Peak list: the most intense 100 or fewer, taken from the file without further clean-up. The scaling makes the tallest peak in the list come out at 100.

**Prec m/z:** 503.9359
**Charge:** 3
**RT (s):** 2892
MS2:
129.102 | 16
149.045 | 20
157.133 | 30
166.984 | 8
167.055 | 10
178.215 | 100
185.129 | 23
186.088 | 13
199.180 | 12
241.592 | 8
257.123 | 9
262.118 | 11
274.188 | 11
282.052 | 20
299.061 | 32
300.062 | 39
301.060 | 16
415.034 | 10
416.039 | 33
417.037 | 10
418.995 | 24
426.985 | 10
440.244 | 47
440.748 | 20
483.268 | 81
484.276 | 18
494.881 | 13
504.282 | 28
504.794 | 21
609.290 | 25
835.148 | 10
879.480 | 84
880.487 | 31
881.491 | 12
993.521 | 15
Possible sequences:
#1 LAANFNPGK(gg)PNPR (90%)
Modifications: a diglycine remnant of ubiquitin on K9
Formula: C66H104N22O19
Calculated monoisotopic mass: 1508.7848 Da
Precursor mass error: +0.7 ppm
Explained intensity: 42%
Bond coverage: 4 of 12
Measured neutral mass: 1508.786 Da
Order not fixed by the main ion series: L1-A2, A3-F5, P7-K9, P10-R13
Peak labels:
| m/z | ion |
|---|---|
| 879.48 | y7 |
| 483.27 | y4 |
| 440.24 | y7^2 |
| 880.49 | y7+i |
| 157.13 | a2 |
| 185.13 | b2 |
| 440.75 | y7^2+i |
| 484.28 | y4+i |
| 993.52 | y8 |
| 881.49 | y7+2i |
| 257.12 | internal AAN |

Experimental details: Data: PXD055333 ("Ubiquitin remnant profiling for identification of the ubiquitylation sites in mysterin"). organism=Homo sapiens. Proteolytic enzyme: trypsin. Data were collected with HCD fragmentation on Orbitrap Fusion Lumos.